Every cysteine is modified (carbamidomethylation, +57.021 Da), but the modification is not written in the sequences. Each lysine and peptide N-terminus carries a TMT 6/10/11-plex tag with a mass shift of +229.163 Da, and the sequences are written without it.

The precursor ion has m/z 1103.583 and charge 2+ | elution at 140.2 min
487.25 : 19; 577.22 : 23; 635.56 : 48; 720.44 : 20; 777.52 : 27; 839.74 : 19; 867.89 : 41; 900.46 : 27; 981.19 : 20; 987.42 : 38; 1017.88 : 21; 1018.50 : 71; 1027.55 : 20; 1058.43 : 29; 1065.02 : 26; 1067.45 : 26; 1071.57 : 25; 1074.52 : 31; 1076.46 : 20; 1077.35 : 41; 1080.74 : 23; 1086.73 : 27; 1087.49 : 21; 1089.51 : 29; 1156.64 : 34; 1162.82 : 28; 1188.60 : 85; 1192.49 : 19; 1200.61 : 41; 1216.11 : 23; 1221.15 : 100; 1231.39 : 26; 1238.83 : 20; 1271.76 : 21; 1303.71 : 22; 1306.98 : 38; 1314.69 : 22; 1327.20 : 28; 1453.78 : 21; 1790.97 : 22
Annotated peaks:
  635.56 y3
  777.52 y5
  1303.71 y10
  1790.97 y15
  1018.50 b8
  1089.51 b9
  1071.57 b9-H2O
  1188.60 b10 or y9
Sequences that fit:
#1 DAPEGGFDAVLQAAVCK, 0.90
PTMs: only the fixed ones
Molecular formula: C91[13C]8H158N22[15N]2O30S
Calculated mass: 2205.1505 Da
Bonds covered: 6 of 16
Source protein: Integrin beta-5 (ITGB5, P18084)
Species: Homo sapiens
Residues the ladder does not order: D1-A2, P3-F7, V10-Q12, V15-K17

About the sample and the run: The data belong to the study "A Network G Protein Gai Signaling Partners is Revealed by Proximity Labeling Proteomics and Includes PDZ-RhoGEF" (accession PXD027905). Taxon: Homo sapiens. Digestion enzyme: trypsin. The mass spectrometer used was Orbitrap Fusion, with CID as the fragmentation method. Fragment masses are of low resolution, good to about 0.5 m/z.